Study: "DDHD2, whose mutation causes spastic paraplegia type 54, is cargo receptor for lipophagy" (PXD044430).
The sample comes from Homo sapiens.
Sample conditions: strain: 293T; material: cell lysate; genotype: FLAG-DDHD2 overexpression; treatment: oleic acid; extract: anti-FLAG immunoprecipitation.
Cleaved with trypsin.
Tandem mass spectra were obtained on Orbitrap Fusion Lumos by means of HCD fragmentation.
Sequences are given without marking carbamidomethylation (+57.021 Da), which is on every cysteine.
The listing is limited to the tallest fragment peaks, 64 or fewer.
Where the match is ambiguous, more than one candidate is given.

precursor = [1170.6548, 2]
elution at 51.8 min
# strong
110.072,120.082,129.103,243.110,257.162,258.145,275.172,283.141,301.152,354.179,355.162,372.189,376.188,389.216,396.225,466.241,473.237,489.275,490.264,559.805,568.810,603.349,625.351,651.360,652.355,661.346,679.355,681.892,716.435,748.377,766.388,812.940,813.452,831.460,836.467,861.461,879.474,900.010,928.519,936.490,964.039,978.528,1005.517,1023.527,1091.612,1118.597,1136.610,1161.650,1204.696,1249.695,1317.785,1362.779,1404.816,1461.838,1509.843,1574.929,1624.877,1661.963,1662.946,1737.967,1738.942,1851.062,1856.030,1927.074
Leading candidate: GGVSIAGHSLGSLILFDILTNQK - 0.99
Formula: C105H174N28O32 | Error: +4.3 ppm | Intensity explained: 93% | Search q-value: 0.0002 | Protein: Triacylglycerol hydrolase DDHD2 (DDHD2, O94830) | Residues the ladder does not order: G1-S4, Q22-K23
Peak identities: y(2)+ = 275.17, y(3)+ = 389.22, y(4)+ = 490.26, y(5)+ = 603.35, y(6)+ = 716.44, y(7)+ = 831.46, y(8)+ = 978.53, y(9)+ = 1091.61, y(10)+ = 1204.70, y(11)+ = 1317.79, y(12)+ = 1404.82, y(13)+ = 1461.84, y(14)+ = 1574.93, y(15)+ = 1661.96, y(16)++ = 900.01, y(17)+ = 1856.03, y(17)++ = 928.52, y(18)+ = 1927.07, y(18)++ = 964.04, b(4)+ = 301.15, b(8)+ = 679.36, b(9)+ = 766.39, b(10)+ = 879.47, b(11)+ = 936.49, b(12)+ = 1023.53, b(13)+ = 1136.61, b(13)++ = 568.81, b(14)+ = 1249.70, b(14)++ = 625.35, b(15)+ = 1362.78, b(15)++ = 681.89, b(16)+ = 1509.84, b(17)+ = 1624.88, b(17)++ = 812.94, b(18)+ = 1737.97, y(1)-H2O+ = 129.10, y(2)-H2O+ = 257.16, y(2)-NH3+ = 258.15, y(3)-NH3+ = 372.19, y(4)-NH3+ = 473.24, y(7)-H2O+ = 813.45, b(4)-H2O+ = 283.14, b(5)-H2O+ = 396.23, b(8)-H2O+ = 661.35, b(9)-H2O+ = 748.38, b(10)-H2O+ = 861.46, b(12)-H2O+ = 1005.52, b(13)-H2O+ = 1118.60, b(13)-H2O++ = 559.81, a(8)+ = 651.36, parent-H2O++ = 1161.65, NQ internal = 243.11, LFD internal = 376.19, ILFD internal = 489.28, immonium H = 110.07, immonium F = 120.08